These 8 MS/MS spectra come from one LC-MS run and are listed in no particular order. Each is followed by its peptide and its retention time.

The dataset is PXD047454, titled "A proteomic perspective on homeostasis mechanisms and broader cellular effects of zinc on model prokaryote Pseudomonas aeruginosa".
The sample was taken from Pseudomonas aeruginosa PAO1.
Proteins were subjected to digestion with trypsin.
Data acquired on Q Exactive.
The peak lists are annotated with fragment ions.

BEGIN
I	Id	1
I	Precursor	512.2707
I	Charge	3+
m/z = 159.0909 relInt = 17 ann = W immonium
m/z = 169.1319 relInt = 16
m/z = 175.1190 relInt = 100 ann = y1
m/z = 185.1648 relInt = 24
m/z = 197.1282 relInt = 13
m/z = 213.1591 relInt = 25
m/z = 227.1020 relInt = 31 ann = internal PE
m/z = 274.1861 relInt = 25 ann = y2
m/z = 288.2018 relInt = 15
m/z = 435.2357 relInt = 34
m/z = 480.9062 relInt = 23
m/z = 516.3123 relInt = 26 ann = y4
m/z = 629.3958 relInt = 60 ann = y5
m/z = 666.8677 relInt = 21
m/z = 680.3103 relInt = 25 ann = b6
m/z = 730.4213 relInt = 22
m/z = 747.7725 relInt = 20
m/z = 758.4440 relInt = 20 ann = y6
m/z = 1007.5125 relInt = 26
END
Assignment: LHGEGWPEILEVR
P(correct): 99%
RT (min): 149.9

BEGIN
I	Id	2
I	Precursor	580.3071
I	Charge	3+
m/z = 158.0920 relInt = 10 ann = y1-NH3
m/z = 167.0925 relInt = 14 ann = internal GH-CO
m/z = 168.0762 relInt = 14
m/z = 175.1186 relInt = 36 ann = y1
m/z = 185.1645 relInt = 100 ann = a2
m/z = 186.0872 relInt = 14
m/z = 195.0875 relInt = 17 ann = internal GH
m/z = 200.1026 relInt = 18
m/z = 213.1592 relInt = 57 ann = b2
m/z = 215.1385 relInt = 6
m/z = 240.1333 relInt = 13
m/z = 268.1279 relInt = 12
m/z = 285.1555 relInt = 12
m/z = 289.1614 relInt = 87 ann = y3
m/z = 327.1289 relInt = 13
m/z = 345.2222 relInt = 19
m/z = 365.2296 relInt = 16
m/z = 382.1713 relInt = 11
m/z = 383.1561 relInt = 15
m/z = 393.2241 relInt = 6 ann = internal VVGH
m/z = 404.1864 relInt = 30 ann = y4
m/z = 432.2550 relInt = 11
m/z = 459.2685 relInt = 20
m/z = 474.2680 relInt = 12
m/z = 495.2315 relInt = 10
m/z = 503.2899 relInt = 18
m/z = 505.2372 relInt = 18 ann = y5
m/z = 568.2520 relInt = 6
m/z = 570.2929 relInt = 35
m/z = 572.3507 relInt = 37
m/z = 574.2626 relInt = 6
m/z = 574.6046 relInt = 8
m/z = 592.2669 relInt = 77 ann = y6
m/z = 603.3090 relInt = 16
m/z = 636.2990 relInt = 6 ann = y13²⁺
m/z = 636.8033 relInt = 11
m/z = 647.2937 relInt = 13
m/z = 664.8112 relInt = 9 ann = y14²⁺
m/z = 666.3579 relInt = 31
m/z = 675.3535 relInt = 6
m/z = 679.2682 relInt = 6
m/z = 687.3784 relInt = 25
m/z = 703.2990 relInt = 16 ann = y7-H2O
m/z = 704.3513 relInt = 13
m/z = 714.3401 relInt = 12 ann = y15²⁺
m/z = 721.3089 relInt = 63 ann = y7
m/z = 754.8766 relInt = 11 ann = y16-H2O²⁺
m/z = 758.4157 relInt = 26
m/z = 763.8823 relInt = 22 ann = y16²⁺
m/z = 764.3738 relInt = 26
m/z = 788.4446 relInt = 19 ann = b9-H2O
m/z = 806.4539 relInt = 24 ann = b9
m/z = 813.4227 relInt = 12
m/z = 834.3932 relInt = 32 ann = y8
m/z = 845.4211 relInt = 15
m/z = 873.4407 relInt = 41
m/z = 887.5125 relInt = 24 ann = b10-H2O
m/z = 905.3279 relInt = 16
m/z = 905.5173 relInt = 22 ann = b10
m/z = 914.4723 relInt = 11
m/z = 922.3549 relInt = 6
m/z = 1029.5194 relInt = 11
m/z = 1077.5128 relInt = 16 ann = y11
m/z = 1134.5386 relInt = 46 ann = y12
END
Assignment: IVVVGHGGSVLESTDGGR
P(correct): 99%
Likely also present: QGVDADINGLR, charge 2, m/z 579.30; its peaks: b2 186.0872, b3 285.1555, y3 345.2222, y4 459.2685, y5 572.3507, y6 687.3784, y7 758.4157, y8 873.4407
RT (min): 83.0

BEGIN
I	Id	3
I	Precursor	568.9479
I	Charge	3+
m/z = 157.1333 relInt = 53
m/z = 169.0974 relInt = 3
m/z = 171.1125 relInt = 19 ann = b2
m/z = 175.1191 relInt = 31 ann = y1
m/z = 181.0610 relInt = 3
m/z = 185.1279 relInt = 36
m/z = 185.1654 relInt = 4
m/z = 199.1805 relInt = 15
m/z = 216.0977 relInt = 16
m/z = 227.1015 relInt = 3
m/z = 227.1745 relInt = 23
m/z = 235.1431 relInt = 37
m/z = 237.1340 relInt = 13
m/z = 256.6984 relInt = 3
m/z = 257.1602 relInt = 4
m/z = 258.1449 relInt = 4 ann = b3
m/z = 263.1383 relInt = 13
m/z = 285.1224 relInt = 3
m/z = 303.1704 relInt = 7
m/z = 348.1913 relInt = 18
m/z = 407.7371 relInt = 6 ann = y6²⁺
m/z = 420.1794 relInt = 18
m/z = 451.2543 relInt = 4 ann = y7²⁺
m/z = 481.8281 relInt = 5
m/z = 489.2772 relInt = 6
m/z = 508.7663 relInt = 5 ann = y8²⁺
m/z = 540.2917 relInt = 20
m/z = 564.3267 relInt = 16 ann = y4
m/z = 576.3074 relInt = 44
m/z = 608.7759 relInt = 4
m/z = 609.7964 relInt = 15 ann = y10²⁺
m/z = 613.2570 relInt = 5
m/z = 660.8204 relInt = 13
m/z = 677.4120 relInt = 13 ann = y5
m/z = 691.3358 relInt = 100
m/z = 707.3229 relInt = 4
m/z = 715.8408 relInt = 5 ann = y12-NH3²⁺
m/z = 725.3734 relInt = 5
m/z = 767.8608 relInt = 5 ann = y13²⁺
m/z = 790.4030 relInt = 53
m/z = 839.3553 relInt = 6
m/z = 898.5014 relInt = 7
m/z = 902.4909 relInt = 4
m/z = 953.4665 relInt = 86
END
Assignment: GLSQTSDDSHLNFKR
P(correct): 99%
Likely also present: AIYVDSSQVR, charge 2, m/z 569.30; its peaks: b2 185.1279, b3 348.1913, y4 489.2772, y5 576.3074, y6 691.3358, y7 790.4030, y8 953.4665
RT (min): 61.5

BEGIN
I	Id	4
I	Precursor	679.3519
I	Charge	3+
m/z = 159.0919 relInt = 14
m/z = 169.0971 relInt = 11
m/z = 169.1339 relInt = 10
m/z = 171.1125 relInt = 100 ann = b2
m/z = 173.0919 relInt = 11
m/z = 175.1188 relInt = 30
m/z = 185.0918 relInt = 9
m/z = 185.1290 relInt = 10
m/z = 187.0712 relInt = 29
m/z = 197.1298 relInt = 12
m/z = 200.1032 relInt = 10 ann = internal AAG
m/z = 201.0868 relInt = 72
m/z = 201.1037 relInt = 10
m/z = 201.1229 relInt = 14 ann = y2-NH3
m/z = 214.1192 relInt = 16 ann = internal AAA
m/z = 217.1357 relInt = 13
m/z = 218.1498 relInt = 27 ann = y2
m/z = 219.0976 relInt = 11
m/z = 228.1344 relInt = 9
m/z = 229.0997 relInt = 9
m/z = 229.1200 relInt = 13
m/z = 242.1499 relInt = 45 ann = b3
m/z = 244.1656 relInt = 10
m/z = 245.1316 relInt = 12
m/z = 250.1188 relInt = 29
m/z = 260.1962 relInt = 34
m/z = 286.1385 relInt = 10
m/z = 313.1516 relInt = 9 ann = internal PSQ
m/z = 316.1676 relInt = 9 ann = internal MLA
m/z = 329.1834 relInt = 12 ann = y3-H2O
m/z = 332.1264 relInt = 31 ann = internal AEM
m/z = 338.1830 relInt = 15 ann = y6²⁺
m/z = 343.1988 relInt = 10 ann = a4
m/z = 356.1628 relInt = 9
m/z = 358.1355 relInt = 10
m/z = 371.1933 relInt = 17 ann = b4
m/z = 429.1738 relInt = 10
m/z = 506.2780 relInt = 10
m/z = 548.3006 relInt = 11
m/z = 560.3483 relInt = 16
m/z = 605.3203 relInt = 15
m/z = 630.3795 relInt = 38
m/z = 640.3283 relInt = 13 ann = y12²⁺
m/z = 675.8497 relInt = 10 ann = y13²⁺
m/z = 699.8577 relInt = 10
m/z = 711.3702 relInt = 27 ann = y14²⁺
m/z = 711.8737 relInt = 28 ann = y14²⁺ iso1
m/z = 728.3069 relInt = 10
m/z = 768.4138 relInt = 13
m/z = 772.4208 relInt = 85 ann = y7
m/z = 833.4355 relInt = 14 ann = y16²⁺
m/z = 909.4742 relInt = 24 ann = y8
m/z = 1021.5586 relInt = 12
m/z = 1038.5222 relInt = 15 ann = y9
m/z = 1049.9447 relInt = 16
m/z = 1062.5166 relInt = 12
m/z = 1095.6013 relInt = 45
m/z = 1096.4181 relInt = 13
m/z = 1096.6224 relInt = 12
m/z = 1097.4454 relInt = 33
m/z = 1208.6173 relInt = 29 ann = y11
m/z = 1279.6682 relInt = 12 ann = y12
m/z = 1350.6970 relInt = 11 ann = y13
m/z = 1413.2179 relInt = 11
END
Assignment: GLAEMLAAAGLEHPSQLEAK
P(correct): 99%
RT (min): 171.4

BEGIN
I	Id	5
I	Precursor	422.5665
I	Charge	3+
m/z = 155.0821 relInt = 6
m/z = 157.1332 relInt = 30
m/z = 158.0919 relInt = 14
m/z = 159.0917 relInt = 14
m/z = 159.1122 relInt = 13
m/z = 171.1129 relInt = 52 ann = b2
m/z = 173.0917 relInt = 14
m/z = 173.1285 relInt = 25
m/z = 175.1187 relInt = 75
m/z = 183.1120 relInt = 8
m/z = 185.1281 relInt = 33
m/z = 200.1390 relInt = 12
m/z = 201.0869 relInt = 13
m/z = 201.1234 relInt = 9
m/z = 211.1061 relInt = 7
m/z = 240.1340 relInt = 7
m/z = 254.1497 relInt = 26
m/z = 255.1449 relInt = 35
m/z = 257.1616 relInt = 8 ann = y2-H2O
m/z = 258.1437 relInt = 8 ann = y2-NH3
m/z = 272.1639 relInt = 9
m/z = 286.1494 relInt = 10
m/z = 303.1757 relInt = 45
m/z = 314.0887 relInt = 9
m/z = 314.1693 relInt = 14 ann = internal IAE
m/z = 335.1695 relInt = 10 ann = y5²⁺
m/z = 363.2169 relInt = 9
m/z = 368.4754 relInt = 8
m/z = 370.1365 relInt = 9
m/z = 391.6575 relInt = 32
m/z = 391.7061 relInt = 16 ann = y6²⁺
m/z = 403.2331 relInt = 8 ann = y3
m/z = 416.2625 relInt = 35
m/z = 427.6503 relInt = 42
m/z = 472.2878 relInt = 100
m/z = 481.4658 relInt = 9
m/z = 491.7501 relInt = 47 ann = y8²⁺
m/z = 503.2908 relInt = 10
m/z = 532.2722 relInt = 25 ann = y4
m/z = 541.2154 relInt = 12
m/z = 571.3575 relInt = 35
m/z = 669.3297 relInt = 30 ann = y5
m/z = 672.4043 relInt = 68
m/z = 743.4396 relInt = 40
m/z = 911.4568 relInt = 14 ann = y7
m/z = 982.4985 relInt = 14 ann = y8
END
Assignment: GLIAELHEQQK
P(correct): 99%
RT (min): 78.3

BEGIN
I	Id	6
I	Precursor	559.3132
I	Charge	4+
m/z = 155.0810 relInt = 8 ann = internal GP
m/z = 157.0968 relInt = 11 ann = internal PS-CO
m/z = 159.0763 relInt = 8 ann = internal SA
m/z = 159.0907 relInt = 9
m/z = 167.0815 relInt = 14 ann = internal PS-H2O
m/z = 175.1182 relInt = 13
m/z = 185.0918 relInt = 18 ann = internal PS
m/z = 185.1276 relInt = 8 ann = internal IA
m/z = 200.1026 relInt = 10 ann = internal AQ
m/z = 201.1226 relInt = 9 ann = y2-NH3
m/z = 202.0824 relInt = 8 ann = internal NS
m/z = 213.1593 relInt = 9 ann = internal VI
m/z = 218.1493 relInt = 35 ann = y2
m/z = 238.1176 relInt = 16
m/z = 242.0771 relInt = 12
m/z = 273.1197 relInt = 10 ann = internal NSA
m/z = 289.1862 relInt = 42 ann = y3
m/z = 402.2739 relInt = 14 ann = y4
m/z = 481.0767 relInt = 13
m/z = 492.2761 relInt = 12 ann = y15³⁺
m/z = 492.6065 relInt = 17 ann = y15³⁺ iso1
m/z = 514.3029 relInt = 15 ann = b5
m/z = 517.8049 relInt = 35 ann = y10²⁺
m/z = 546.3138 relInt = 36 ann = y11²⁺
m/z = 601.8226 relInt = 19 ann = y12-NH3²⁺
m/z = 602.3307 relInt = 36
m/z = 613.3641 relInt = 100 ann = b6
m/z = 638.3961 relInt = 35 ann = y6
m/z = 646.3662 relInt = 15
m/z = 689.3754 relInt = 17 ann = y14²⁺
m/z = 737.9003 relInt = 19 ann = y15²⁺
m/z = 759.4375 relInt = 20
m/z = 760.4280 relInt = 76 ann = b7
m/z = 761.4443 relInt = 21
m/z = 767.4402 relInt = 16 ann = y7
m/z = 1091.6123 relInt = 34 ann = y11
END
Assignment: KLNSAVFPSAQGGPLEHVIAAK
P(correct): 99%
RT (min): 130.5

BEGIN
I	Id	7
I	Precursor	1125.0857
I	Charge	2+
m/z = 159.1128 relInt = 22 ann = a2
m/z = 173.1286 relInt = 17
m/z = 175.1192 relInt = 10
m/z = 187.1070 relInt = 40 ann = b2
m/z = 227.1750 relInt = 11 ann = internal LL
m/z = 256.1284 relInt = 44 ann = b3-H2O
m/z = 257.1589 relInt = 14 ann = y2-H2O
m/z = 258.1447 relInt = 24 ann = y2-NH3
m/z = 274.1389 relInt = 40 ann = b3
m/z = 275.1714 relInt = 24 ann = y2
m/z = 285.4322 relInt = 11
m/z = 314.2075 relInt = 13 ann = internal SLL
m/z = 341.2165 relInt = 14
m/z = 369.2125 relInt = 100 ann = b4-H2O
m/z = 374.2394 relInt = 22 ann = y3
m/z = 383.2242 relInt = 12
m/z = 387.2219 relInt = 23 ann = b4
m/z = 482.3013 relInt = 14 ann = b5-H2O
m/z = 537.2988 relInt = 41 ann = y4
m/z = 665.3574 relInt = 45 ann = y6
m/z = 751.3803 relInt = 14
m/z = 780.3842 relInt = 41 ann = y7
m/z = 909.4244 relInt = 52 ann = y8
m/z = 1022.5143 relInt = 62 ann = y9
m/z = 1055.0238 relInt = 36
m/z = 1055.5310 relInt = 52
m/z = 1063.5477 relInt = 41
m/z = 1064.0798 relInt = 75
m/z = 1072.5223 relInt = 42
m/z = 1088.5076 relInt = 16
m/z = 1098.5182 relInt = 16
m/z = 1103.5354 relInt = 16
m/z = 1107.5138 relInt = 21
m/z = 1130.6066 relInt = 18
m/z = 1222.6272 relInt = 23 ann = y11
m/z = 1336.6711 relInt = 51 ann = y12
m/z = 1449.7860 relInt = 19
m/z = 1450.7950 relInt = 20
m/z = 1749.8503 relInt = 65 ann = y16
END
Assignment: SVSLLGDQLNSLLEDGAYVQK
P(correct): 99%
RT (min): 186.8

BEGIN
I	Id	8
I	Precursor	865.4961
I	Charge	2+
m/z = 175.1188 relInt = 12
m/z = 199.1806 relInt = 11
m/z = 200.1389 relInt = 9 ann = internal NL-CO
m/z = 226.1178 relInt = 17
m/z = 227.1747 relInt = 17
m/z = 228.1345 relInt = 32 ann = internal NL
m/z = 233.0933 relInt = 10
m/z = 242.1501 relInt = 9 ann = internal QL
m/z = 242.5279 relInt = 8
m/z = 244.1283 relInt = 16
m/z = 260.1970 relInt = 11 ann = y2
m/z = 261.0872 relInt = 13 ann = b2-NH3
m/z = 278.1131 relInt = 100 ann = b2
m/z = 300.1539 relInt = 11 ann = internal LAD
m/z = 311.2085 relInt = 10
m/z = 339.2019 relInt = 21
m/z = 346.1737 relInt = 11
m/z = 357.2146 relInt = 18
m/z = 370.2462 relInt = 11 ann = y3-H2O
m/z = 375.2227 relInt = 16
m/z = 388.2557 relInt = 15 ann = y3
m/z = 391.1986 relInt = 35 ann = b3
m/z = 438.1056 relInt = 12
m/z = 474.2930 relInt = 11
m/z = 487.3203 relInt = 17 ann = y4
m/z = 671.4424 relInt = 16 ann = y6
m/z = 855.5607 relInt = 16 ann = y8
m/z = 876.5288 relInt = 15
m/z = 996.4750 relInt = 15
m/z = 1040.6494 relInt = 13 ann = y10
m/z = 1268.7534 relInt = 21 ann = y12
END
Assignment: YNLADLNAALALVQLK
P(correct): 99%
Likely also present: AATILQQQLAAFVDLK, charge 2, m/z 865.50; its peaks: b3 244.1283, b4 357.2146, y3 375.2227, y4 474.2930
RT (min): 196.5